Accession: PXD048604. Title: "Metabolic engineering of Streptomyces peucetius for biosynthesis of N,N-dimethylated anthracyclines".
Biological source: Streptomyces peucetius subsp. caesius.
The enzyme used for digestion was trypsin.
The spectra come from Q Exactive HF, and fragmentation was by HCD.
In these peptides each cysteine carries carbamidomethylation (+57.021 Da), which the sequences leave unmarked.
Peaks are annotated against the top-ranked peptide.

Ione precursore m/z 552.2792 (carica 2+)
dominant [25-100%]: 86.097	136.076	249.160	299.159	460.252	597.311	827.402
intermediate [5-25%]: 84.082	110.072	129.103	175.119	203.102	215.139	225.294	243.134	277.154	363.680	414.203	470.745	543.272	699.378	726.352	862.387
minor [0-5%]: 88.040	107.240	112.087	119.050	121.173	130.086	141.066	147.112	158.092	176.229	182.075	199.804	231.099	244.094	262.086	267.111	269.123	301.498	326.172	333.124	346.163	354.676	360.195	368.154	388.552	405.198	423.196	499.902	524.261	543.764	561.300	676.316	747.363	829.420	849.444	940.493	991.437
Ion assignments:
175.12	y1
460.25	y4
597.31	y5
299.16	y5^2
726.35	y6
363.68	y6^2
827.40	y7
414.20	y7^2
940.49	y8
470.75	y8^2
277.15	b2
158.09	y1-NH3
354.68	y6-H2O^2
405.20	y7-H2O^2
360.20	b3-H2O
249.16	a2
543.27	precursor-H2O^2
543.76	precursor-NH3^2
203.10	internal-TE-CO
215.14	internal-LT
231.10	internal-TE
368.15	internal-TEH
423.20	internal-EHGV
86.10	imm L/I
110.07	imm H
112.09	imm R-NH3
136.08	imm Y
Interpretation: YLTEHGVER (0.99)
Modified residues: none | Monoisotopic mass: 1102.5407 Da | Mass error: +2.8 ppm | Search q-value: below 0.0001 | Protein: Aconitate hydratase (acnA, A0ABY6IE04) | Residues: 709-717 | Measured neutral mass: 1102.544 Da | Order not fixed by the main ion series: G6-E8